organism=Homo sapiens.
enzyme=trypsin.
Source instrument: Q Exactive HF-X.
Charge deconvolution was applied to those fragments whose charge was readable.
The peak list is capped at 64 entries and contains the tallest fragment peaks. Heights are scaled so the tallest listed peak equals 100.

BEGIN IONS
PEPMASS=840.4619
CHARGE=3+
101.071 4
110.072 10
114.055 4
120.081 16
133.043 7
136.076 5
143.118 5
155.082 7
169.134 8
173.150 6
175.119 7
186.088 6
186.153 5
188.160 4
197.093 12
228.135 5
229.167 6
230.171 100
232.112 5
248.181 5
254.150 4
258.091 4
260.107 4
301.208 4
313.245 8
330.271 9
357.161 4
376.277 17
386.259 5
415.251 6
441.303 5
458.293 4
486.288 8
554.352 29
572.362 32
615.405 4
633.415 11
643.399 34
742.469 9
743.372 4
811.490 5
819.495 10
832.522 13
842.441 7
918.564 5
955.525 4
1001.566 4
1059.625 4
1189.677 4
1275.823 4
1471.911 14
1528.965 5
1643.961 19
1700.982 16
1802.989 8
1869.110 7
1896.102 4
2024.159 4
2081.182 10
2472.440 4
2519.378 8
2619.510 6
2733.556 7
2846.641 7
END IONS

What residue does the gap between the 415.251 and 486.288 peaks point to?
The match is alanine (A): gap 71.037, residue mass 71.037.

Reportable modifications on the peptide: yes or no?
Modified: yes (a TMT 6/10/11-plex tag on the N-terminus, carbamidomethylation on C5 and a TMT 6/10/11-plex tag on K18).

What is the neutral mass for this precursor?
From (m/z − 1.00728) × 3 we get 2518.364 Da.

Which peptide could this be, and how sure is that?
(tmt)-ANAPC(cam)VIFIDELDSVGGK(tmt)R [99%]

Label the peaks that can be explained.
120.081,F immonium
133.043,C(cam) immonium
175.119,y1
230.171,whole tag
301.208,b1
415.251,b2
458.293,a3
486.288,b3
743.372,b5
832.522,y6
842.441,b6
955.525,b7
1189.677,y9
2519.378,p

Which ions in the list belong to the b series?
b1, b2, b3, b5, b6 and b7.

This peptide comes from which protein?
ATP-dependent zinc metalloprotease YME1L1 (YME1L1, Q96TA2), residues 429 to 447.

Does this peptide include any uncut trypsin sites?
1; cleavage was missed after K18.